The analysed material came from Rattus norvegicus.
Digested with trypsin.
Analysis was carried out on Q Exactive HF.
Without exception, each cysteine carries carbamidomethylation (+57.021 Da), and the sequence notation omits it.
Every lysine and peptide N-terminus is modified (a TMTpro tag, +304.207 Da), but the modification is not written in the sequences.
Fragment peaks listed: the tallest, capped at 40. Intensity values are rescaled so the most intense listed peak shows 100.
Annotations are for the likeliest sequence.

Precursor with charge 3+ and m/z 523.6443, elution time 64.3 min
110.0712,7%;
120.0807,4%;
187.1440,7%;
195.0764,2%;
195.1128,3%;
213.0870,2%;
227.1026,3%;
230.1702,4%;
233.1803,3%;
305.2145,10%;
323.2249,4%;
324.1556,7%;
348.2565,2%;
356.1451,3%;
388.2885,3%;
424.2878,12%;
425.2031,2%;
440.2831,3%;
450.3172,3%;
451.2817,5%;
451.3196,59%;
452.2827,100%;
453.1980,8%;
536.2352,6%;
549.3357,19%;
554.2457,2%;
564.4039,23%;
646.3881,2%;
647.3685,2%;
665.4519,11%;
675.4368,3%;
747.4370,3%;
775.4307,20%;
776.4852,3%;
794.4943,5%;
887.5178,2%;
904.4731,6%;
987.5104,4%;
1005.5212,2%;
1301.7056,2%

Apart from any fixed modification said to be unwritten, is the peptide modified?
Modifications to report: none.

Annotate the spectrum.
451.3196: y1 +K
564.4039: y2 +L
665.4519: y3 +T
794.4943: y4 +E
452.2827: b1 +F
549.3357: b2 +P
646.3881: b3 +P
775.4307: b4 +E
904.4731: b5 +E
1005.5212: b6 +T
776.4852: y4-18
987.5104: b6-18
424.2878: a1
747.4370: a4
195.1128: PP internal
227.1026: PE internal
324.1556: PPE internal
356.1451: PEE internal
453.1980: PPEE internal
554.2457: PPEET internal
120.0807: immonium F
305.2145: intact tag

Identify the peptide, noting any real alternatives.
{"FPPEETLK": 0.99}

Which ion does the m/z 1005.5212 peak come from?
It is b6 at m/z 1005.5212: the first 6 residues (FPPEET), charge 1+.

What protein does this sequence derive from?
Carboxypeptidase E (Cpe, P15087), residues 348 to 355.

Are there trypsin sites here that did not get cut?
None were missed.

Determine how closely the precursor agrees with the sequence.
m/z (calc) = 523.6442; error = +0.2 ppm.